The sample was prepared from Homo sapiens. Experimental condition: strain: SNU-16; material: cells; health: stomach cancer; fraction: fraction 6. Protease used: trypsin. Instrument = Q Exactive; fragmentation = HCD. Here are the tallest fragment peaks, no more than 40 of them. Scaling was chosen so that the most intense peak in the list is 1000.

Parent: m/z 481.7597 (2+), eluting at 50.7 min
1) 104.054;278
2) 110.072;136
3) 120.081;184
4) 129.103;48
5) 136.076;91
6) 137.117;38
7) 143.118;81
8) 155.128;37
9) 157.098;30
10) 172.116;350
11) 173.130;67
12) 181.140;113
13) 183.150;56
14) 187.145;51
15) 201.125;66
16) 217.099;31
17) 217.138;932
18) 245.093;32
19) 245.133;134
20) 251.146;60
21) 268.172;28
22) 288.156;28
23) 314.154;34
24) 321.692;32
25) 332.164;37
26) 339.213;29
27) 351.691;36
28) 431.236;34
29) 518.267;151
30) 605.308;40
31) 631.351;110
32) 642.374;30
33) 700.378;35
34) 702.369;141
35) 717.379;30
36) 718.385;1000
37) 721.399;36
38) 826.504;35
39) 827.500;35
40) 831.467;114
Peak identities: 181.14 -> y_1 +R(+6.02) | 268.17 -> y_2 +S | 431.24 -> y_3 +Y | 518.27 -> y_4 +S | 631.35 -> y_5 +L | 718.39 -> y_6 +S | 831.47 -> y_7 +I | 245.13 -> b_2 +MI | 332.16 -> b_3 +S | 251.15 -> y_2-NH3 | 700.38 -> y_6-H2O | 314.15 -> b_3-H2O | 217.14 -> a_2 | 173.13 -> IS-CO internal | 201.13 -> IS internal | 288.16 -> SLS internal | 104.05 -> immonium M | 136.08 -> immonium Y
Top hit: MISLSYSR(+6.02) (99%)
Intensity explained: 69%; Cleavages seen: 7 of 7; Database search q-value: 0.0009; Precursor neutral mass: 961.505 Da; Stretches of unproven order: none